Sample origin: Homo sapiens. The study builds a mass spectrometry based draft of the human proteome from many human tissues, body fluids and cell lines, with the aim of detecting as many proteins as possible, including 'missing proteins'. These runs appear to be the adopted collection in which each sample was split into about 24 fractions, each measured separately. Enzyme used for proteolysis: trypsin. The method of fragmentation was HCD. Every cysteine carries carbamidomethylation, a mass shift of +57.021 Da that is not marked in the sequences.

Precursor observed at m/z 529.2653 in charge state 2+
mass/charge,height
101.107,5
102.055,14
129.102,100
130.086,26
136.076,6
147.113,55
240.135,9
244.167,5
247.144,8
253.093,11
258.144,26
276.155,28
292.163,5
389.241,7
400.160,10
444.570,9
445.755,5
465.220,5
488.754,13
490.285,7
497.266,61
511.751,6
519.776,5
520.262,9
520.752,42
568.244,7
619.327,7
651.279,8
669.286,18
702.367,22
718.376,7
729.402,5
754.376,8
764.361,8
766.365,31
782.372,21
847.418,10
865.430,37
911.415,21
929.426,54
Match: KYM(+15.99)ETIEK, probability 99%
Mods: oxidation on M3
Molecular formula: C46H76N10O16S
Monoisotopic mass: 1056.5161 Da
Error: -0.1 ppm
Matched intensity: 88%
Cleavages seen: 7 of 7
Source protein: Protein phosphatase 1 regulatory subunit 21 (PPP1R21, Q6ZMI0)
Organism: Homo sapiens
Precursor neutral mass: 1056.516 Da
Order not shown by the fragments: none
Fragment assignments: 101.107 is a1 | 102.055 is E immonium | 129.102 is y1-H2O | 130.086 is y1-NH3 | 136.076 is Y immonium | 147.113 is y1 | 258.144 is y2-H2O | 276.155 is y2 | 292.163 is b2 | 389.241 is y3 | 465.220 is y7²⁺ | 490.285 is y4 | 497.266 is precursor-CH4SO²⁺ | 520.262 is precursor-H2O²⁺ | 520.752 is precursor-NH3²⁺ | 568.244 is b4 | 619.327 is y5 | 651.279 is b5-H2O | 669.286 is b5 | 702.367 is y6-CH4SO | 718.376 is b6-CH4SO | 754.376 is a6 | 764.361 is b6-H2O | 766.365 is y6 | 782.372 is b6 | 847.418 is b7-CH4SO | 865.430 is y7-CH4SO | 911.415 is b7 | 929.426 is y7